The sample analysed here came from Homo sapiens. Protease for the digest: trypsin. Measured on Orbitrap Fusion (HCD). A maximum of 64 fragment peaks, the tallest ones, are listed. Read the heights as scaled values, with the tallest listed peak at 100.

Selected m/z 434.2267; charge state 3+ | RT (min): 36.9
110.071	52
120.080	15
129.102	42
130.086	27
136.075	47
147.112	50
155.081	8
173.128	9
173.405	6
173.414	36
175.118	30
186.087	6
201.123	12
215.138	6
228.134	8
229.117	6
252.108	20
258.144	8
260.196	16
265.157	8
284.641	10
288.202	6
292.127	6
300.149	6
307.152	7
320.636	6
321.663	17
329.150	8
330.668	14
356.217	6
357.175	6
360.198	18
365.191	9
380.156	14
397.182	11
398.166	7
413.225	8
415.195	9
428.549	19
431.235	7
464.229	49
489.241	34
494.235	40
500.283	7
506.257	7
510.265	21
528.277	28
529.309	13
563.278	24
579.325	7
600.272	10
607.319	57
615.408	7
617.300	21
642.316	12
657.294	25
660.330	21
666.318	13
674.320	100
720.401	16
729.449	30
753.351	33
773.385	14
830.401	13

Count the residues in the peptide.
A total of 13 residues.

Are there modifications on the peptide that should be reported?
No, none to report.

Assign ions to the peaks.
y1 +R: 175.118
y3 +NA: 360.198
y4 +E: 489.241
y5 +Q: 617.300
y6 +G: 674.320
y7 +V: 773.385
b5: 415.195
b6 +L: 528.277
y5-NH3: 600.272
y5-H2O(2+): 300.149
y6-NH3: 657.294
y6-NH3(2+): 329.150
b5-H2O: 397.182
b5-NH3: 398.166
b6-H2O: 510.265
a6: 500.283
prec-NH3(3+): 428.549
int. SGL: 258.144

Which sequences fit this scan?
QAASGLVGQENAR
Est. probability: 0.99

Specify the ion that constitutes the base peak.
The peak at m/z 674.320 belongs to y6, i.e. the last 6 residues (GQENAR), charge 1+.

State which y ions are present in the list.
y1, y3, y4, y5, y6 and y7.

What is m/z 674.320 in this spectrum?
Ion: y6. m/z: 674.320. Corresponds to the last 6 residues (GQENAR), charge 1+.